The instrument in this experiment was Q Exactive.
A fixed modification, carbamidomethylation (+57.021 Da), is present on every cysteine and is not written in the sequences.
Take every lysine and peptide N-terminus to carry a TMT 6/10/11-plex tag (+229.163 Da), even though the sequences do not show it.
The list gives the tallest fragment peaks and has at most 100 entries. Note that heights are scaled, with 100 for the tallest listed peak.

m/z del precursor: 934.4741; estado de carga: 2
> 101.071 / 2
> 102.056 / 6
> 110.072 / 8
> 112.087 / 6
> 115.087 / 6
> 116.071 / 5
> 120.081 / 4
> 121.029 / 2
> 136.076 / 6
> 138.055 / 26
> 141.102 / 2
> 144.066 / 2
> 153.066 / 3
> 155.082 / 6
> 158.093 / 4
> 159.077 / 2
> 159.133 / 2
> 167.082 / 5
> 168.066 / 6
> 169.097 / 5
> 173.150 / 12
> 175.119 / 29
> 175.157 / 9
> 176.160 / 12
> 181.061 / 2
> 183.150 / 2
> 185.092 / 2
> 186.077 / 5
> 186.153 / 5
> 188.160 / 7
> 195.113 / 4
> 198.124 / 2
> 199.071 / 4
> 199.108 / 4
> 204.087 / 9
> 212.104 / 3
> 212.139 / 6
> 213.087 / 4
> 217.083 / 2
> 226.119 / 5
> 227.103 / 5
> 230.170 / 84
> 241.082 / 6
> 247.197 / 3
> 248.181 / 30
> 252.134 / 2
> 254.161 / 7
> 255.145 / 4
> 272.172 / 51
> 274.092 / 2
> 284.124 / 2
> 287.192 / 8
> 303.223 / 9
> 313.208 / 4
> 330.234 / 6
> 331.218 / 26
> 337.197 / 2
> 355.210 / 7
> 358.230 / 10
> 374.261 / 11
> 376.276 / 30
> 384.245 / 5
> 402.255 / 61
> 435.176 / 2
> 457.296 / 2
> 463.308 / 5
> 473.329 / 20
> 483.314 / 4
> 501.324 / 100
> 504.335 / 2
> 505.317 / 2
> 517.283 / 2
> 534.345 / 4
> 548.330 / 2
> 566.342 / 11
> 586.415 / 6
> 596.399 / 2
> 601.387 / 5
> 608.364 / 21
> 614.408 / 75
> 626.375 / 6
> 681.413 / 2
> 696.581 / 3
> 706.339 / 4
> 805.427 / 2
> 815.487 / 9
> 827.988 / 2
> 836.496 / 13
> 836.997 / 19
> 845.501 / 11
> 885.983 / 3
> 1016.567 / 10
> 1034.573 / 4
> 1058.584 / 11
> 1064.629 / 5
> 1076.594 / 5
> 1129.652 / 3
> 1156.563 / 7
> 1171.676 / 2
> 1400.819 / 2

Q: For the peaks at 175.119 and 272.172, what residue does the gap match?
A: Peak-to-peak difference 97.053; matches proline (P), residue mass 97.053.

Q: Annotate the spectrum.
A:
175.12 → y1
272.17 → y2
706.34 → y5
331.22 → b1
402.26 → b2
501.32 → b3
614.41 → b4
158.09 → y1-NH3
254.16 → y2-H2O
255.15 → y2-NH3
355.21 → y3-H3PO4
435.18 → y3-H2O
608.36 → y5-H3PO4
1156.56 → y10-H3PO4
384.25 → b2-H2O
483.31 → b3-H2O
596.40 → b4-H2O
1064.63 → b9-H3PO4
303.22 → a1
374.26 → a2
473.33 → a3
586.42 → a4
112.09 → imm R-NH3
230.17 → whole tag

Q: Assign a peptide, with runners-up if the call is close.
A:
1. TAVIPINGS[Phospho]PRT[Phospho]PR [0.99]

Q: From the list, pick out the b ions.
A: b1, b2, b3 and b4.